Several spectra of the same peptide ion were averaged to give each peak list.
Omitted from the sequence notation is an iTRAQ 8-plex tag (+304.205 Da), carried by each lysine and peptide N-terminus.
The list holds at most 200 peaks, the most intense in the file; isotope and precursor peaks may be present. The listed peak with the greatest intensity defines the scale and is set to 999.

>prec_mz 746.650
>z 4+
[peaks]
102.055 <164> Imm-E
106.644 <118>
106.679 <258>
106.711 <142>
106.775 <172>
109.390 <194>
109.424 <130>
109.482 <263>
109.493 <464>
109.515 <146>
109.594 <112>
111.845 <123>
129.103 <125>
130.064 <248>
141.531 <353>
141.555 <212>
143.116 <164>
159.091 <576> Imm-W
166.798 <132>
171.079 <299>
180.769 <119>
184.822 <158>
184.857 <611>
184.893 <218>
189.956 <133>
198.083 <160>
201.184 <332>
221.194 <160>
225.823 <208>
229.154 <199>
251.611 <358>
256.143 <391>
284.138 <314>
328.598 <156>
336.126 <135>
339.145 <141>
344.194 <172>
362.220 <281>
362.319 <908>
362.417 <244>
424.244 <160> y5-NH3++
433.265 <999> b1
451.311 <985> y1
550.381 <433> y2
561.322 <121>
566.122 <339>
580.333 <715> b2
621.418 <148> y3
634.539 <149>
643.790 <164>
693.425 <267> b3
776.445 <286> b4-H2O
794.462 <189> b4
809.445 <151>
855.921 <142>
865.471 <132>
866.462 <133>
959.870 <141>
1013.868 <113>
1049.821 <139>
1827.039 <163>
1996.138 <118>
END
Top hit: QFLTAADDSNPWWGLLENAVK (90%)
Formula: C123[13C]14H207N33[15N]2O39
Calculated mass: 2982.5701 Da
Backbone bonds with an ion: 7 of 20

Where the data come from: The sample was obtained from Arabidopsis thaliana. Spectra were acquired by HCD fragmentation.